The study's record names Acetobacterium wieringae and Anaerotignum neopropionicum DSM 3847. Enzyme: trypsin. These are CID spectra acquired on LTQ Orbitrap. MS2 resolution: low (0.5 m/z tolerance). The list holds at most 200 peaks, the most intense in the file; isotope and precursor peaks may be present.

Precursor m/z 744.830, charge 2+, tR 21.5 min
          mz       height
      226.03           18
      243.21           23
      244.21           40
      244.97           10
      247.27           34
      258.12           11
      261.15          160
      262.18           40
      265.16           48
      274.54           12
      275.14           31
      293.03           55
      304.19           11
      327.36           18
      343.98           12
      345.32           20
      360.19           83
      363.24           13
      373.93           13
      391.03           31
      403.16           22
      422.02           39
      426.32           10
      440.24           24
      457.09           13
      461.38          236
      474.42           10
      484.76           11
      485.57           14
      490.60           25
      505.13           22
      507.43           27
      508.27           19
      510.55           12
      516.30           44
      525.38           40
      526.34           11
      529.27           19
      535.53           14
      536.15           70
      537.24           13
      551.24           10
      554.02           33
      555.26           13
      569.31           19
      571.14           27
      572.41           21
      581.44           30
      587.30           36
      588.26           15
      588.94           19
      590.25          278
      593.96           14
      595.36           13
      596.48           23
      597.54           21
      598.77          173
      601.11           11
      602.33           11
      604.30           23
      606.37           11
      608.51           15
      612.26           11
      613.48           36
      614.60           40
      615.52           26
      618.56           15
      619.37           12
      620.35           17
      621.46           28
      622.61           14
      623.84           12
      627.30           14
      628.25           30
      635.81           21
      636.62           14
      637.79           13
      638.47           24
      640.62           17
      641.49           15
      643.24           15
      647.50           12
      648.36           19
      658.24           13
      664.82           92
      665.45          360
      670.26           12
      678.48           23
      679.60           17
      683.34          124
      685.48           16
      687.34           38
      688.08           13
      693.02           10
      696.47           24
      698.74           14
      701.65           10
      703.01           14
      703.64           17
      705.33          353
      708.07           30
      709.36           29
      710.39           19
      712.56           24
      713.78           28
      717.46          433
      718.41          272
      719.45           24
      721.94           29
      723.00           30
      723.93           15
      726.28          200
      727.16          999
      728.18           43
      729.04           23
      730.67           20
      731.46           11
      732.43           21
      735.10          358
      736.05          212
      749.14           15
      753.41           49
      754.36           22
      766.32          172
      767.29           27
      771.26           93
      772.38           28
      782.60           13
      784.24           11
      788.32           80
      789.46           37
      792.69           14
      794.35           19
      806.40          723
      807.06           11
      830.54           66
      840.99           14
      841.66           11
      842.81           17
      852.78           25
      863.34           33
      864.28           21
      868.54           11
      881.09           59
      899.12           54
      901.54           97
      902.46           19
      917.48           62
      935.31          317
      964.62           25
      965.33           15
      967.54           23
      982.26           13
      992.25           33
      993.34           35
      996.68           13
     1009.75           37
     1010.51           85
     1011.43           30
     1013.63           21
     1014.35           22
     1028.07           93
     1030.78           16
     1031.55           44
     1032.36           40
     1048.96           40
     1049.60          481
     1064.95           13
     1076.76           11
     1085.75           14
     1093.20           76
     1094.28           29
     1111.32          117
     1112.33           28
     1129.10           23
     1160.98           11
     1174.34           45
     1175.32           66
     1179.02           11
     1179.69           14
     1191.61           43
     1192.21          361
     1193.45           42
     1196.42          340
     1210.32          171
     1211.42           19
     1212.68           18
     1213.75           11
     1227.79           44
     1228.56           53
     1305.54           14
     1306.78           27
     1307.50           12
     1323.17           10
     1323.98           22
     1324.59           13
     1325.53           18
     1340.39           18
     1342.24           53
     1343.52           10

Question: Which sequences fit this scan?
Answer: EYFNETDETVNK, probability 0.99

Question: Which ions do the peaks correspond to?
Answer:
261.15	y2
265.16	a2
275.14	b2-H2O
293.03	b2
360.19	y3
440.24	b3
461.38	y4
536.15	b4-H2O
590.25	y5
598.77	y10++
665.45	b5-H2O
683.34	b5
687.34	y6-H2O
705.33	y6
766.32	b6-H2O
788.32	y7-H2O
806.40	y7
917.48	y8-H2O
935.31	y8
1010.51	b8-H2O
1031.55	y9-H2O
1049.60	y9
1111.32	b9-H2O
1196.42	y10
1210.32	b10-H2O
1228.56	b10

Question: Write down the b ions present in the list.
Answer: b2, b3, b5 and b10.

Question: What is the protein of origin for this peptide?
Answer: Triosephosphate isomerase (tpiA, A0ABY6HKB3, Acetobacterium wieringae), residues 99 to 110 (shared; other genes: 1).